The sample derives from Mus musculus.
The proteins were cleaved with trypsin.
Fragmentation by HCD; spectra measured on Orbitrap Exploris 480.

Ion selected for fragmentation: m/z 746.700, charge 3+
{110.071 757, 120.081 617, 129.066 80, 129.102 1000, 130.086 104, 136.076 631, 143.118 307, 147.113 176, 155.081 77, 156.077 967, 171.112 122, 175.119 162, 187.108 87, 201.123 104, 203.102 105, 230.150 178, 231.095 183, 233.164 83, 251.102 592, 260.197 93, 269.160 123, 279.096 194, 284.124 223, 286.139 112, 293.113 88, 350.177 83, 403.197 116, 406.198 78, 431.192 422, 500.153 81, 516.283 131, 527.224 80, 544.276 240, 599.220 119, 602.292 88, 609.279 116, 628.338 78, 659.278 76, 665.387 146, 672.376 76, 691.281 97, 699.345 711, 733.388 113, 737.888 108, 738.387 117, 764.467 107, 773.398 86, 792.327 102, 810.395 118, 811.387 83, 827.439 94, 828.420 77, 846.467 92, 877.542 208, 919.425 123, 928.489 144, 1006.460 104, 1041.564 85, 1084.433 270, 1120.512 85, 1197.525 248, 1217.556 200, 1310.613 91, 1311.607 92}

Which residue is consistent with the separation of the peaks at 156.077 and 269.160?
Difference 113.083, in line with leucine or isoleucine (L/I) (residue mass 113.084).

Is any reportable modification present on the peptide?
Negative.

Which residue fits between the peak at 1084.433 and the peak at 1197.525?
The residue mass of leucine or isoleucine (L/I) is 113.084, which matches the gap of 113.092.

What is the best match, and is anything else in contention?
DYFGAHTYELLTKPGEFIH
P(correct): 99%

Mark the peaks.
156.077	y1
269.160	y2
602.292	y5
699.345	y6
350.177	y6^2+
827.439	y7
928.489	y8
1041.564	y9
279.096	b2
691.281	b6
792.327	b7
1084.433	b9
1197.525	b10
1310.613	b11
810.395	b14-NH3^2+
251.102	a2
129.066	int(GA)
155.081	int(PG)
230.150	int(TK)
284.124	int(PGE)
293.113	int(YE)
406.198	int(YEL)
431.192	int(PGEF)
544.276	int(PGEFI)
110.071	imm. H
120.081	imm. F
136.076	imm. Y
1311.607	b11 13C

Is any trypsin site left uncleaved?
Missed cleavages: none.

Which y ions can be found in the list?
y1, y2, y5, y6, y7, y8 and y9.

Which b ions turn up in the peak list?
b2, b6, b7, b9, b10 and b11.

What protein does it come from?
6-phosphogluconate dehydrogenase, decarboxylating (Pgd, Q9DCD0), residues 448 to 466.